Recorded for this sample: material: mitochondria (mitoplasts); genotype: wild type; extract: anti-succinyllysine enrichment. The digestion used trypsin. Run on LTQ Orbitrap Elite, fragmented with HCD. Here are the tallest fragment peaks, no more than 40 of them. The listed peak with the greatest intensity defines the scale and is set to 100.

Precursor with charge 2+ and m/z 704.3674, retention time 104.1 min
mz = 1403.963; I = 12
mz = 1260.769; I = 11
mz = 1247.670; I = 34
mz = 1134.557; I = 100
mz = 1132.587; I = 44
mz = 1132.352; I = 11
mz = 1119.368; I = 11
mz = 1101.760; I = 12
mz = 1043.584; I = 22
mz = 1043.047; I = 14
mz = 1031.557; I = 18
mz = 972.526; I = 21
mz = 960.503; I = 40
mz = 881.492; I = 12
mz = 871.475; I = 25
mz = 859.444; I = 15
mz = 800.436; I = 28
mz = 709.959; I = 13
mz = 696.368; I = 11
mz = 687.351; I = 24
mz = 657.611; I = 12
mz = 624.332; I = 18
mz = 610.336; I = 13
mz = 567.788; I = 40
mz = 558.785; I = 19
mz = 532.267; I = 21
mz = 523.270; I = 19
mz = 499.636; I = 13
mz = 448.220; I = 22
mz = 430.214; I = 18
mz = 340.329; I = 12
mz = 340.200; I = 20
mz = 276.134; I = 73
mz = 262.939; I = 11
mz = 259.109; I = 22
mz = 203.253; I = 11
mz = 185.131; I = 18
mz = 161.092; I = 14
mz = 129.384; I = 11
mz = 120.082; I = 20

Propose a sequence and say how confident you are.
FQTAPNKFEALAA, secure

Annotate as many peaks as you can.
imm F (120.08), y2 (161.09), internal AL (185.13), b2-NH3 (259.11), b2 (276.13), internal PNK (340.20), b4-H2O (430.21), b4 (448.22), b9^2 (532.27), b10-H2O^2 (558.79), b10^2 (567.79), b11^2 (624.33), internal PNKFEA (687.35), y9 (960.50), y10 (1031.56), y11 (1132.59), b10 (1134.56)